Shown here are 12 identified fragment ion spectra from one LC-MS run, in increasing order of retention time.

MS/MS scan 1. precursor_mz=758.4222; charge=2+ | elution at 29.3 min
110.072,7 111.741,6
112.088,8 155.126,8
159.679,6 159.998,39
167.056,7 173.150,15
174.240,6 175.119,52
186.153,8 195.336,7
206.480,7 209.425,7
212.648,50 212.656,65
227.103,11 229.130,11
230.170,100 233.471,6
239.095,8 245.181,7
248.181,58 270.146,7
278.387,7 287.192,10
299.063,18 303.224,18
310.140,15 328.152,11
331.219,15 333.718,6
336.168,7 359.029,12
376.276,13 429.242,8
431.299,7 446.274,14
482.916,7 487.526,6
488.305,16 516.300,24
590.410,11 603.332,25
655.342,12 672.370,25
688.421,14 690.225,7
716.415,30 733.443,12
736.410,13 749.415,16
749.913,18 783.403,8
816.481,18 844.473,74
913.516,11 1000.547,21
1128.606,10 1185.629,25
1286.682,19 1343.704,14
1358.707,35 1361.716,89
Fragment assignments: 175.119 (y1); 446.274 (y4); 672.370 (y6); 913.516 (y8); 1000.547 (y9); 1128.606 (y10); 1185.629 (y11); 331.219 (b1); 516.300 (b3); 603.332 (b4); 716.415 (b5); 844.473 (b6); 229.130 (y2-NH3); 655.342 (y6-NH3); 783.403 (y7-NH3); 303.224 (a1); 488.305 (a3); 688.421 (a5); 816.481 (a6); 749.415 (prec-H2O²⁺); 749.913 (prec-NH3²⁺); 310.140 (int(PET-H2O)); 328.152 (int(PET)); 112.088 (immonium R-NH3); 230.170 (whole tag)
Likeliest peptide: (tmt)-TGQSLQPETVAR
ID confidence: 99%
Could also be: none
Theoretical neutral mass: 1514.8256 Da
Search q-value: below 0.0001
Precursor neutral mass: 1514.830 Da

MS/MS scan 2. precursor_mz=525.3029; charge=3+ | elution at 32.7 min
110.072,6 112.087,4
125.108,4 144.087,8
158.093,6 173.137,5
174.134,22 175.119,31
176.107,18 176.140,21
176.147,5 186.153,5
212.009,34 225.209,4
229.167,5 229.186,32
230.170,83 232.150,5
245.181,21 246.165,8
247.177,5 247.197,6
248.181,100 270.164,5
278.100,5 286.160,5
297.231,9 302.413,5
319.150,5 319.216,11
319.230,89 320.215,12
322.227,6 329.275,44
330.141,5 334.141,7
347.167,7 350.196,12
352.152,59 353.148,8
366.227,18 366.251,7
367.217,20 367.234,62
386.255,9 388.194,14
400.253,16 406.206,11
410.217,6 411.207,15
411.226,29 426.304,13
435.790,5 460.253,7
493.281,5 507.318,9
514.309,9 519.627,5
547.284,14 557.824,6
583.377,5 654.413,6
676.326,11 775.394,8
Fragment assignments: 175.119 (y1); 347.167 (y3); 460.253 (y4); 547.284 (y5); 676.326 (y6); 775.394 (y7); 400.253 (b5²⁺); 514.309 (b7²⁺); 557.824 (b8²⁺); 158.093 (y1-NH3); 330.141 (y3-NH3); 583.377 (b3-NH3); 654.413 (b4-NH3); 519.627 (prec-NH3³⁺); 112.087 (immonium R-NH3); 230.170 (whole tag)
Likeliest peptide: (tmt)-RLTAQVESLGDR
ID confidence: 90%
Could also be: none
Theoretical neutral mass: 1572.8787 Da
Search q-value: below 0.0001
Precursor neutral mass: 1572.887 Da

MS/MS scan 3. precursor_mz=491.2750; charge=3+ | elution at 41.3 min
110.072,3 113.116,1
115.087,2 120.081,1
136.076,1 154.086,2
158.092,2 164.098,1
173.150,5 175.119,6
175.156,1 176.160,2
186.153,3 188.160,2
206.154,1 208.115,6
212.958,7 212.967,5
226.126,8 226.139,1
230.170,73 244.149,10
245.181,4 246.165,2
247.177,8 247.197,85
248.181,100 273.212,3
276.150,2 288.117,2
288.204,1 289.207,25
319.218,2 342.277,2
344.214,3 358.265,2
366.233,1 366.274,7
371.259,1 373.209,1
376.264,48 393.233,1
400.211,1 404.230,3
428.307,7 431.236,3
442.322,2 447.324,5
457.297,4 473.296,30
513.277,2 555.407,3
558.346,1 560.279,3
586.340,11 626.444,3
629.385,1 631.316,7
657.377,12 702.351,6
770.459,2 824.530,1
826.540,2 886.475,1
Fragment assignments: 175.119 (y1); 431.236 (y3); 560.279 (y4); 631.316 (y5); 702.351 (y6); 886.475 (y8); 344.214 (b1); 457.297 (b2); 586.340 (b3); 657.377 (b4); 770.459 (b5); 158.092 (y1-NH3); 558.346 (a3); 629.385 (a4); 230.170 (whole tag)
Likeliest peptide: (tmt)-NLEAIAAEQQR
ID confidence: 90%
Could also be: none
Theoretical neutral mass: 1470.7993 Da
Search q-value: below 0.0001
Precursor neutral mass: 1470.803 Da

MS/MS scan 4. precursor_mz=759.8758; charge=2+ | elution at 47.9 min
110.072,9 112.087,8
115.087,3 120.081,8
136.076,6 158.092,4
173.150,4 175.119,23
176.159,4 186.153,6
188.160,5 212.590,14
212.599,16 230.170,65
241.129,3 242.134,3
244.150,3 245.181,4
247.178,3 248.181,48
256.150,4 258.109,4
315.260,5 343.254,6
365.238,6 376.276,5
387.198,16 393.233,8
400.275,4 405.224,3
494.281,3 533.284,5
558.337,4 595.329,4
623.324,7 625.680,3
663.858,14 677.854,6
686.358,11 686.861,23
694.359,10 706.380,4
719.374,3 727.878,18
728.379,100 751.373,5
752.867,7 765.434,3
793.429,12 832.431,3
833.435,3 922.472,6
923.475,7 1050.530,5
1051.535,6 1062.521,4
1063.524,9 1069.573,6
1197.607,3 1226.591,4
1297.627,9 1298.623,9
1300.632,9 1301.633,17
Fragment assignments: 393.233 (b1); 494.281 (b2); 623.324 (b3); 694.359 (b4); 793.429 (b5); 922.472 (b6); 1050.530 (b7); 1197.607 (b8); 405.224 (y3-CH4SO); 533.284 (y4-CH4SO); 832.431 (y7-CH4SO); 1062.521 (y9-CH4SO); 365.238 (a1); 595.329 (a3); 765.434 (a5); 727.878 (prec-CH4SO²⁺); 112.087 (immonium R-NH3); 120.081 (immonium F); 136.076 (immonium Y); 230.170 (whole tag); 923.475 (b6 13C); 1051.535 (b7 13C)
Likeliest peptide: (tmt)-YTEAVEQFRM(ox)
ID confidence: 90%
Could also be: none
Theoretical neutral mass: 1517.7387 Da
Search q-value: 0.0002
Precursor neutral mass: 1517.737 Da

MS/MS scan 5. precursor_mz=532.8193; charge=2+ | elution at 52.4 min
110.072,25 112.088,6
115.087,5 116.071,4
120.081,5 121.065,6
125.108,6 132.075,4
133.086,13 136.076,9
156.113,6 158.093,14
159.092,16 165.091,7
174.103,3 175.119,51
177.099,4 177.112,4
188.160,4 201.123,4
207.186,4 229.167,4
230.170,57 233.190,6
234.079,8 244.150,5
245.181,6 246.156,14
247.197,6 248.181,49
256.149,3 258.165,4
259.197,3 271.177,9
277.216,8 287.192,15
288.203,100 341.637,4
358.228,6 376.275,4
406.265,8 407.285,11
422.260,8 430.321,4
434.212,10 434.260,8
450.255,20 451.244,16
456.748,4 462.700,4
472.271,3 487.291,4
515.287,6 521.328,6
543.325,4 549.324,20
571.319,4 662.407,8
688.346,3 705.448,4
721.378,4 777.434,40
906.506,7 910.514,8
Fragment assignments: 175.119 (y1); 288.203 (y2); 287.192 (b1); 450.255 (b2); 549.324 (b3); 662.407 (b4); 777.434 (b5); 158.093 (y1-NH3); 271.177 (y2-NH3); 259.197 (a1); 422.260 (a2); 521.328 (a3); 112.088 (immonium R-NH3); 136.076 (immonium Y); 230.170 (whole tag)
Likeliest peptide: (tmt)-GYVLDLR
ID confidence: 99%
Could also be: none
Theoretical neutral mass: 1063.6229 Da
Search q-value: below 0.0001
Precursor neutral mass: 1063.624 Da

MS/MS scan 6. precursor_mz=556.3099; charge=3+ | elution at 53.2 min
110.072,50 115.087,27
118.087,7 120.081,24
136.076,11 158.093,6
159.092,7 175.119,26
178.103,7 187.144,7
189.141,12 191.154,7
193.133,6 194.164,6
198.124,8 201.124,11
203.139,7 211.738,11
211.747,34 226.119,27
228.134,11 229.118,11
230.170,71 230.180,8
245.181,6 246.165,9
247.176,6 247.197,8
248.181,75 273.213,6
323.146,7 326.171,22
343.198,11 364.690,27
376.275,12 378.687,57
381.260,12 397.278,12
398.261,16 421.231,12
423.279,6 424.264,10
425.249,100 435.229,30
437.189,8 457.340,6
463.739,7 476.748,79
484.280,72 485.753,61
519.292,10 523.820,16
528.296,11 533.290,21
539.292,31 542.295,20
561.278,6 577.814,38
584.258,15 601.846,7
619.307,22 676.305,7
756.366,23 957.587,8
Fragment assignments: 118.087 (y1); 343.198 (y3); 619.307 (b3); 756.366 (b4); 378.687 (b4²⁺); 435.229 (b5²⁺); 485.753 (b6²⁺); 542.295 (b7²⁺); 577.814 (b8²⁺); 228.134 (y2-H2O); 229.118 (y2-NH3); 326.171 (y3-NH3); 476.748 (b6-H2O²⁺); 533.290 (b7-H2O²⁺); 110.072 (immonium H); 230.170 (whole tag)
Likeliest peptide: (tmt)-QTC(cam)HITIAVAPQV
ID confidence: 99%
Could also be: none
Theoretical neutral mass: 1665.9075 Da
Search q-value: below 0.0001
Precursor neutral mass: 1665.908 Da

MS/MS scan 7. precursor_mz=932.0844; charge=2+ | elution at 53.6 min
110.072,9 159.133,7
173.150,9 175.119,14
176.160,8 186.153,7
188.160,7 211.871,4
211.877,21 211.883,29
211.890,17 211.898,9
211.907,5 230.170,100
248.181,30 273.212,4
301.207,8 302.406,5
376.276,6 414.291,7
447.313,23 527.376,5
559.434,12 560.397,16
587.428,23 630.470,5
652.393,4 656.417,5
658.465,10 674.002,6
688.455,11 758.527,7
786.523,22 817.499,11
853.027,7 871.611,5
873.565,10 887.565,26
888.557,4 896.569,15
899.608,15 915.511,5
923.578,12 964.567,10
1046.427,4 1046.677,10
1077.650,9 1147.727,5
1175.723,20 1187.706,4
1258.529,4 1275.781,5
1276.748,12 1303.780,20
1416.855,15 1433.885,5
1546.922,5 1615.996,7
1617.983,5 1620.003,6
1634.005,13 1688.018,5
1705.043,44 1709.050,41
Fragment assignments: 447.313 (y2); 560.397 (y3); 688.455 (y4); 817.499 (y5); 964.567 (y6); 1077.650 (y7); 1276.748 (y9); 587.428 (b1); 658.465 (b2); 786.523 (b3); 899.608 (b4); 1046.677 (b5); 1175.723 (b6); 1303.780 (b7); 652.393 (b7²⁺); 1416.855 (b8); 887.565 (b9²⁺); 1187.706 (y8-H2O); 559.434 (a1); 630.470 (a2); 758.527 (a3); 871.611 (a4); 1147.727 (a6); 1275.781 (a7); 923.578 (prec-NH3²⁺); 230.170 (whole tag)
Likeliest peptide: (tmt)-K(tmt)AQIFEQLK(tmt)A
ID confidence: 99%
Could also be: none
Theoretical neutral mass: 1862.1598 Da
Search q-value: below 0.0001
Precursor neutral mass: 1862.154 Da

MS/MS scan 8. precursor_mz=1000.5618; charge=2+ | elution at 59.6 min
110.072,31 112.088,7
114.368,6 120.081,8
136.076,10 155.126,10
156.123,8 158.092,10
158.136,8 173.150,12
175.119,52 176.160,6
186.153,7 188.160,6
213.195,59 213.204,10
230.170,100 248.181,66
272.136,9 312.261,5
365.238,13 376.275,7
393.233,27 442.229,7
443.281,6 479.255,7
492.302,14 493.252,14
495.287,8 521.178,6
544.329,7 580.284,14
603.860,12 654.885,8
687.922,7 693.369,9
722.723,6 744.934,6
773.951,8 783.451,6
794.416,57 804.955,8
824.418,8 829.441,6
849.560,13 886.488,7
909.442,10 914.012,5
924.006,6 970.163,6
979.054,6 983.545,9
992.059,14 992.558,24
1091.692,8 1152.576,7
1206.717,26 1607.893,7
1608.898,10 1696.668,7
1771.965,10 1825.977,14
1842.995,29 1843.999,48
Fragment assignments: 175.119 (y1); 493.252 (y4); 580.284 (y5); 693.369 (y6); 794.416 (y7); 909.442 (y8); 1607.893 (y12); 393.233 (b1); 492.302 (b2); 849.560 (b3); 1091.692 (b5); 1206.717 (b6); 603.860 (b6²⁺); 158.092 (y1-NH3); 272.136 (y2-NH3); 773.951 (b10-H2O²⁺); 365.238 (a1); 992.059 (prec-NH3²⁺); 112.088 (immonium R-NH3); 120.081 (immonium F); 136.076 (immonium Y); 230.170 (whole tag); 992.558 (prec-NH3²⁺ 13C); 1608.898 (y12 13C)
Likeliest peptide: (tmt)-YVK(tmt)LEDTISGFNR
ID confidence: 99%
Could also be: none
Theoretical neutral mass: 1999.1144 Da
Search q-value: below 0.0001
Precursor neutral mass: 1999.109 Da

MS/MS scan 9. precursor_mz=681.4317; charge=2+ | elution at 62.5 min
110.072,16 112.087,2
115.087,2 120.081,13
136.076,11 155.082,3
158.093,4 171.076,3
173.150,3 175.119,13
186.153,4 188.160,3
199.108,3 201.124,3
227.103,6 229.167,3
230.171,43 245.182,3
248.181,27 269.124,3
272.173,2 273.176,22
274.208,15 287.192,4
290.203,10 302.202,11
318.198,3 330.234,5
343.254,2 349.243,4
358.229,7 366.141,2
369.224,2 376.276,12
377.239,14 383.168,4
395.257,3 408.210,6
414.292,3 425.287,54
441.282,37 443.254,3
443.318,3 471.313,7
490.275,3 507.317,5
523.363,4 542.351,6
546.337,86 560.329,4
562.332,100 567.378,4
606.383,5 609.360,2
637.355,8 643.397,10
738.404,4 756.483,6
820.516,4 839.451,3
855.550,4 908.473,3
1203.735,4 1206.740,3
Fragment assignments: 376.276 (y1); 507.317 (y2); 606.383 (y3); 820.516 (y5); 287.192 (b1); 358.229 (b2); 471.313 (b3); 542.351 (b4); 643.397 (b5); 756.483 (b6); 855.550 (b7); 330.234 (a2); 443.318 (a3); 230.171 (whole tag)
Likeliest peptide: (tmt)-GALATIVMK(tmt)
ID confidence: 90%
Could also be: none
Theoretical neutral mass: 1360.8518 Da
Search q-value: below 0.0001
Precursor neutral mass: 1360.849 Da

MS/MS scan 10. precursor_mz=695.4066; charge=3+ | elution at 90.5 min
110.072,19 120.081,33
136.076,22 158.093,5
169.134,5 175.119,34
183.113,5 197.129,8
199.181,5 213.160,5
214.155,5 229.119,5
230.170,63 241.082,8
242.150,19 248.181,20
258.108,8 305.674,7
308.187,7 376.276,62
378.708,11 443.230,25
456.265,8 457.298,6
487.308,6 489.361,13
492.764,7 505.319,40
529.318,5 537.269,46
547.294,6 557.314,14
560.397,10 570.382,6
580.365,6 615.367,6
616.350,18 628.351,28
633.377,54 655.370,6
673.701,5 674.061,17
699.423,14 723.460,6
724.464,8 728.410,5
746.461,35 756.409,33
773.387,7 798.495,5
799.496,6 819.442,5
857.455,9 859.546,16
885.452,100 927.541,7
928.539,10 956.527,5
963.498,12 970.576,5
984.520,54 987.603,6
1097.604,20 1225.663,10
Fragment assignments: 376.276 (y1); 505.319 (y2); 633.377 (y3); 746.461 (y4); 859.546 (y5); 987.603 (y6); 456.265 (b2); 557.314 (b3); 628.351 (b4); 756.409 (b5); 885.452 (b6); 984.520 (b7); 1097.604 (b8); 1225.663 (b9); 487.308 (y2-H2O); 615.367 (y3-H2O); 616.350 (y3-NH3); 308.187 (y3-H2O²⁺); 970.576 (y6-NH3); 529.318 (a3); 728.410 (a5); 857.455 (a6); 956.527 (a7); 213.160 (int(VL)); 214.155 (int(LQ-CO)); 229.119 (int(EV)); 242.150 (int(LQ)); 258.108 (int(QE)); 230.170 (whole tag)
Likeliest peptide: (tmt)-PETAQEVLQLIQEK(tmt)
ID confidence: 99%
Could also be: none
Theoretical neutral mass: 2083.1931 Da
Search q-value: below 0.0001
Precursor neutral mass: 2083.198 Da
Another precursor seems to contribute: (tmt)-NILEVEFQGVYALK(tmt) (3+, m/z 694.41): 457.298 (b2); 489.361 (y2); 560.397 (y3); 570.382 (b3); 699.423 (b4); 723.460 (y4); 798.495 (b5); 927.541 (b6)

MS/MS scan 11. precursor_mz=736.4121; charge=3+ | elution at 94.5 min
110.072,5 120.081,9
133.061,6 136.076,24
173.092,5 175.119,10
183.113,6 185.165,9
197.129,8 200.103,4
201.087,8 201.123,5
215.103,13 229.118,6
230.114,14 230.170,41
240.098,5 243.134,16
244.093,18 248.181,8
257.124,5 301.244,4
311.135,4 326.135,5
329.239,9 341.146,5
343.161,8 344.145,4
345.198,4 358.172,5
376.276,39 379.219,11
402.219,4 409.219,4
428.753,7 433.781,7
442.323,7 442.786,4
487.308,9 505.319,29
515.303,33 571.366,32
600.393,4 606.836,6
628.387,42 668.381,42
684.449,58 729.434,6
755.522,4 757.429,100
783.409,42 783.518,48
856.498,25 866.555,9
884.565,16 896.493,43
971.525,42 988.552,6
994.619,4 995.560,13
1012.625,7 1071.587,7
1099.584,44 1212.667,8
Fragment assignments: 376.276 (y1); 505.319 (y2); 668.381 (y3); 783.409 (y4); 896.493 (y5); 995.560 (y6); 345.198 (b1); 402.219 (b2); 515.303 (b3); 628.387 (b4); 757.429 (b5); 856.498 (b6); 971.525 (b7); 1099.584 (b8); 1212.667 (b9); 487.308 (a3); 600.393 (a4); 729.434 (a5); 1071.587 (a8); 201.123 (int(EV-CO)); 215.103 (int(VD)); 229.118 (int(EV)); 243.134 (int(LE)); 244.093 (int(DQ)); 326.135 (int(EVD-H2O)); 343.161 (int(VDQ)); 344.145 (int(EVD)); 136.076 (immonium Y); 230.170 (whole tag)
Likeliest peptide: (tmt)-DGLLEVDQLVIDYEK(tmt)
ID confidence: 99%
Could also be: none
Theoretical neutral mass: 2206.2139 Da
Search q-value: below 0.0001
Precursor neutral mass: 2206.214 Da
Another precursor seems to contribute: (tmt)-VLELVTQQAEL (2+, m/z 736.43): 442.323 (b2); 571.366 (b3); 684.449 (b4); 783.518 (b5); 884.565 (b6); 1012.625 (b7)

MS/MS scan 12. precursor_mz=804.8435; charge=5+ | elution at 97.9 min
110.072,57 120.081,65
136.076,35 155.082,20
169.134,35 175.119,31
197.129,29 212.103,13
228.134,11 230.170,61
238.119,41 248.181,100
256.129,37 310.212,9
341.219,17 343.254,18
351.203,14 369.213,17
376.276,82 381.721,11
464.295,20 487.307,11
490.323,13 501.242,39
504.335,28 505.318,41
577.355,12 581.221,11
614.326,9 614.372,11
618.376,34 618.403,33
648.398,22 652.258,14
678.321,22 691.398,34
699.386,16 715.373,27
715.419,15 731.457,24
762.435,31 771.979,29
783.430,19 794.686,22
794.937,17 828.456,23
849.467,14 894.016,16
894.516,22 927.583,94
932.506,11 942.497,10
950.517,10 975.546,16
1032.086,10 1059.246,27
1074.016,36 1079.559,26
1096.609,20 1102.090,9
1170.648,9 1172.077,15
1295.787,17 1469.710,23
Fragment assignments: 376.276 (y1); 504.335 (y2); 618.376 (y3); 731.457 (y4); 927.583 (y6); 464.295 (y6²⁺); 1295.787 (y10); 648.398 (y10²⁺); 343.254 (b1); 490.323 (b2); 577.355 (b3); 691.398 (b4); 762.435 (b5); 849.467 (b6); 950.517 (b7); 1079.559 (b8); 1469.710 (b12); 1074.016 (b18²⁺); 1172.077 (b20²⁺); 487.307 (y2-NH3); 932.506 (b7-H2O); 155.082 (int(PG)); 169.134 (int(PV-CO)); 197.129 (int(PV)); 212.103 (int(PN)); 228.134 (int(LN)); 238.119 (int(PGT-H2O)); 256.129 (int(PGT)); 310.212 (int(LPV)); 369.213 (int(LPGT)); 678.321 (int(PNTHID)); 110.072 (immonium H); 120.081 (immonium F); 230.170 (whole tag)
Likeliest peptide: (tmt)-IFSNASTEFGADPNTHIDPVVLGLPGTLPVLNQK(tmt)
ID confidence: 99%
Could also be: none
Theoretical neutral mass: 4019.1774 Da
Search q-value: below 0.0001
Precursor neutral mass: 4019.181 Da

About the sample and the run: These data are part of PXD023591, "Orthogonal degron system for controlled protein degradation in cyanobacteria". The sample derives from Synechococcus elongatus PCC 7942 = FACHB-805. Sample conditions: strain: PCC 7942; method: TMT labelling, nanoLC-MS/MS Q Exactive HF-X, HCD DDA; mixed conditions: uninduced, 2 h induced, 4 h induced degron system (3 replicates each). The enzyme used for digestion was trypsin.